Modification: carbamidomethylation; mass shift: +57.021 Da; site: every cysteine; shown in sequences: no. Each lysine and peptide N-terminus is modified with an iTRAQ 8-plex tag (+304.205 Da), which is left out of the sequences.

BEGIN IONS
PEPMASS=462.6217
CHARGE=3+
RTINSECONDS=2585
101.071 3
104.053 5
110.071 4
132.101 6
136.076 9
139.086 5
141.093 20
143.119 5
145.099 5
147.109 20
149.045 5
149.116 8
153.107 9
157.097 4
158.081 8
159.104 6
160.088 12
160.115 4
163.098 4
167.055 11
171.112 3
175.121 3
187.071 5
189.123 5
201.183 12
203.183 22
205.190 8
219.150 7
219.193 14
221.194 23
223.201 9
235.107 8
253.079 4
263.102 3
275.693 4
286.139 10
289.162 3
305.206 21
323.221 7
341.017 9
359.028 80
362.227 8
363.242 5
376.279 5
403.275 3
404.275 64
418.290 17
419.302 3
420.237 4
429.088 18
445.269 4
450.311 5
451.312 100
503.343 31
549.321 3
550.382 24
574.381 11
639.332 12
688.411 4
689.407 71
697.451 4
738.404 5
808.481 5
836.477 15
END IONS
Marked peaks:
y1 451.31
y2 550.38
y2++ 275.69
y3 697.45
b1 404.28
b2 503.34
b3 574.38
b4 689.41
b5 836.48
a1 376.28
a5 808.48
internal-VAN(deam) 286.14
Plausible peptides:
1) VVAN(deam)FVK (high)
Calculated mass: 1384.8540 Da
Precursor mass error: -7.7 ppm
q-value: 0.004
Protein: Carboxypeptidase B (C7M84_024973, A0A3R7SYN4)
Protein positions: 217-223
Protein's organism: Penaeus vannamei
Order taken from the database: none

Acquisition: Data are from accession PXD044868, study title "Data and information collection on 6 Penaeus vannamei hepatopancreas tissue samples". Sample from Penaeus vannamei. Sample conditions: material: hepatopancreas; treatment: white spot syndrome virus infection; time: 12 h post infection. Digestion of the proteins employed trypsin. Run on Q Exactive HF.